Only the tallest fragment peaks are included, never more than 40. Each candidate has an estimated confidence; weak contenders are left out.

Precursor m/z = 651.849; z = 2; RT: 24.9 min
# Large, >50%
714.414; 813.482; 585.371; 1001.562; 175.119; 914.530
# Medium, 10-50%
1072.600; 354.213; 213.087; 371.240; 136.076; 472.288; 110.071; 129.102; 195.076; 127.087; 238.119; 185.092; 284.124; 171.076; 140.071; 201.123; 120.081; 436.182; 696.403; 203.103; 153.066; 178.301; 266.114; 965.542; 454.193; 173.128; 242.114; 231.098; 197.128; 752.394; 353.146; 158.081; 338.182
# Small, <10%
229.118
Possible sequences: {"ETASTVELTPVR": "almost certain, 99%"}
Mods: none
Molecular formula: C55H95N15O21
Theoretical neutral mass: 1301.6827 Da
Explained intensity: 66%
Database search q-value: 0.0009
Peptide ends: one end was not made by the enzyme
Annotated peaks:
173.128  TV-CO internal
175.119  y1+
197.128  PV internal
201.123  TV internal
203.103  a2+
213.087  b2-H2O+
229.118  VE internal
231.098  b2+
284.124  b3-H2O+
354.213  y3-NH3+
371.240  y3+
472.288  y4+
585.371  y5+
696.403  y6-H2O+
714.414  y6+
813.482  y7+
914.530  y8+
1001.562  y9+
1072.600  y10+

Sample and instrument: The material is from Scylla paramamosain. Proteins were cut into peptides with trypsin. Instrument: Orbitrap Fusion Lumos; fragmentation: HCD.